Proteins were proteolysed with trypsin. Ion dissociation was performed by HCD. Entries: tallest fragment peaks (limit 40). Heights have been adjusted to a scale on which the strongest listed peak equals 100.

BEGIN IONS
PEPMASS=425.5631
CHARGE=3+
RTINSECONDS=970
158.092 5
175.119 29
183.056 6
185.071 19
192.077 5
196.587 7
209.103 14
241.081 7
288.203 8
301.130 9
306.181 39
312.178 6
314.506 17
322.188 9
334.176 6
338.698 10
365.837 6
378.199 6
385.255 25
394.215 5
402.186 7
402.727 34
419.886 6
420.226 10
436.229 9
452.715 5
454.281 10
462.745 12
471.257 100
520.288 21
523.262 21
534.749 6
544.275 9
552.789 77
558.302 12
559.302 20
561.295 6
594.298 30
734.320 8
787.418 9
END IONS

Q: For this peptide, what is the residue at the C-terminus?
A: R (arginine).

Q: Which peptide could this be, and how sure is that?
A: (ac)-KYHQRPTFR
Probability correct: 0.99
Other possibilities: none found

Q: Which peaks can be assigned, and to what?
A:
y1-17 158.092
y1 175.119
internal-YH 301.130
a2 306.181
y7^3+ 314.506
y2 322.188
b2 334.176
y5^2+ 338.698
b5^2+ 378.199
y6-17^2+ 394.215
y6^2+ 402.727
p-17^3+ 419.886
y7-17^2+ 462.745
y7^2+ 471.257
y4 520.288
y8-17^2+ 544.275
y8^2+ 552.789
y6-17 787.418